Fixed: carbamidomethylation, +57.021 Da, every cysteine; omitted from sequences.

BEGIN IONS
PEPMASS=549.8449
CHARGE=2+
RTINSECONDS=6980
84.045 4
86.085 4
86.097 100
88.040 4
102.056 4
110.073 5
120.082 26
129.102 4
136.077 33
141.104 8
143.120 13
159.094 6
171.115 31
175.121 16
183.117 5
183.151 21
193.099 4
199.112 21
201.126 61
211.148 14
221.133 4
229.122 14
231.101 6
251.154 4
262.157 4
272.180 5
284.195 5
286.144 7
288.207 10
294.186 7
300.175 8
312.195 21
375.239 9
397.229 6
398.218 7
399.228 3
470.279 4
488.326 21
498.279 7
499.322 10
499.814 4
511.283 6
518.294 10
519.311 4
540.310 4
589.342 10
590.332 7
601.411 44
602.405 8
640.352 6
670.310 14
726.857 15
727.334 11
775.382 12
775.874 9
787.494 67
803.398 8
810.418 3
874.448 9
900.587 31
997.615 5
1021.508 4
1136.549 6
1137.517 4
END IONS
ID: TPLWLLLSR [99%]
Mods: none | Molecular formula: C53H87N13O12 | Calculated monoisotopic mass: 1097.6597 Da | Share of listed intensity explained: 61% | Bonds covered: 8 of 8 | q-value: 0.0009 | Protein: Pre-mRNA-processing factor 6 (PRPF6, O94906) | Residues: 743-751 | Precursor neutral mass: 1097.675 Da | Order not shown by the fragments: none
Ion assignments:
- 86.10: L/I immonium
- 159.09: W immonium
- 171.12: a2+
- 175.12: y1+
- 183.12: LS-H2O internal
- 183.15: PL-CO internal
- 199.11: b2+
- 201.13: LS internal
- 211.15: PL internal
- 262.16: y2+
- 272.18: LW-CO internal
- 294.19: b3-H2O+
- 300.18: LW internal
- 312.20: b3+
- 375.24: y3+
- 397.23: PLW internal
- 470.28: a4+
- 488.33: y4+
- 498.28: b4+
- 499.32: y8++
- 601.41: y5+
- 787.49: y6+
- 900.59: y7+

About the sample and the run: Sample: Homo sapiens. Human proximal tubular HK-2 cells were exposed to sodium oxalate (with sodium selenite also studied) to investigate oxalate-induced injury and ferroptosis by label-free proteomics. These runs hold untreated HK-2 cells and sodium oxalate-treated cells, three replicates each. The digestion used trypsin. MS instrument: Q Exactive | fragmentation: HCD.